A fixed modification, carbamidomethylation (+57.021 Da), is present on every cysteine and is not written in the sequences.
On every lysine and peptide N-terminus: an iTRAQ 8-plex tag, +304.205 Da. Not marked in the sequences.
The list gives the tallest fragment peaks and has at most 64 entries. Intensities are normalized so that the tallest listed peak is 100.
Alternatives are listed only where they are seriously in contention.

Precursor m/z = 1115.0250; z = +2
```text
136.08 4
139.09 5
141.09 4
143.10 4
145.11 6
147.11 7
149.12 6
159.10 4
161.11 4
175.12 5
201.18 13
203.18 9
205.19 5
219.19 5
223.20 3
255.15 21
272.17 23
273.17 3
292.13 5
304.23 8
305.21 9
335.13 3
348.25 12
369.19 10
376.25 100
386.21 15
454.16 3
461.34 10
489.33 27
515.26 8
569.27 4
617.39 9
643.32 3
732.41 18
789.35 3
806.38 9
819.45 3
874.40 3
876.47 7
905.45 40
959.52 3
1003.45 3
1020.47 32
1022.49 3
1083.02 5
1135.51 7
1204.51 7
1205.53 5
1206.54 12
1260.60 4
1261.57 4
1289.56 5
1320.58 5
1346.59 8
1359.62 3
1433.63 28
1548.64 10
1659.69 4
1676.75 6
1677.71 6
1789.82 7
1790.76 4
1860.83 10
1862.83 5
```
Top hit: AIQDSGM[Oxidation]ADDVYQENPR
Conf.: 0.99
PTMs: oxidation on M7 | Monoisotopic mass: 2228.0322 Da | Precursor error: +1.4 ppm | Explained intensity: 71% | Backbone bonds with an ion: 16 of 16 | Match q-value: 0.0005
Peak labels: imm Y 136.08, y1+ 175.12, y2-NH3+ 255.15, y2+ 272.17, internal YQ 292.13, a1+ 348.25, y3-NH3+ 369.19, b1+ 376.25, y3+ 386.21, a2+ 461.34, b2+ 489.33, y4+ 515.26, b3+ 617.39, y5+ 643.32, b4+ 732.41, y6-NH3+ 789.35, y6+ 806.38, b5+ 819.45, b6+ 876.47, y7+ 905.45, y8-NH3+ 1003.45, y8+ 1020.47, prec-CH4SO++ 1083.02, y9+ 1135.51, y10+ 1206.54, b10-CH4SO+ 1260.60, y12-CH4SO+ 1346.59, y13-CH4SO+ 1433.63, y14-CH4SO+ 1548.64

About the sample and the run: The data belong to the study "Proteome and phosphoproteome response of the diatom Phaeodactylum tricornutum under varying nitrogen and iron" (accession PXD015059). The sample was obtained from Phaeodactylum tricornutum. Conditions of this sample: material: cells. Proteolysis: trypsin. Spectra from LTQ Orbitrap Velos.